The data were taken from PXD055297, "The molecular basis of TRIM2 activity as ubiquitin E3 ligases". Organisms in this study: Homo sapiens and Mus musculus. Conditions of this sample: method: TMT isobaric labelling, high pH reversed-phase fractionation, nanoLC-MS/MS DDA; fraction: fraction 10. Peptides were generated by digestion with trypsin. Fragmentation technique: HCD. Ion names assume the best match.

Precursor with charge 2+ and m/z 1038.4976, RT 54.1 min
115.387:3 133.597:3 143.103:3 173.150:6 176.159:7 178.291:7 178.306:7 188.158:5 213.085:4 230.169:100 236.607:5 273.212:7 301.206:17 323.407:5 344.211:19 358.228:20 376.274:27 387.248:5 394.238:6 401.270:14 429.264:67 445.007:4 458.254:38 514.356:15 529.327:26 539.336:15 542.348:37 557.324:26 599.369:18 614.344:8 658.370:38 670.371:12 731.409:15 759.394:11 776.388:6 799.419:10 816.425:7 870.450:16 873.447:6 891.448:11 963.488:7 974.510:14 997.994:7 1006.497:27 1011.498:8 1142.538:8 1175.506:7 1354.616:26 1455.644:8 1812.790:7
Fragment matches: y1 +K[TMT6plex] at 376.274; y2 +Y at 539.336; y3 +M at 670.371; y4 +E at 799.419; b1 +[TMT6plex]-N at 344.211; b2 +N at 458.254; b3 +V at 557.324; b4 +T at 658.370; b6 +PD at 870.450; y7-CH4SO at 1142.538; y9-CH4SO at 1354.616; a3 at 529.327; precursor-CH4SO++ at 1006.497; whole tag at 230.169
Rank 1: [TMT6plex]-NNVTPDM[Oxidation]MEEMYK[TMT6plex]
Probability correct: 55%
Close rivals: [TMT6plex]-NNVTPDMM[Oxidation]EEMYK[TMT6plex], probability 45%
Protein match: Large ribosomal subunit protein uL18 (Rpl5, P47962)
Residues: 229-241
Protein's organism: Mus musculus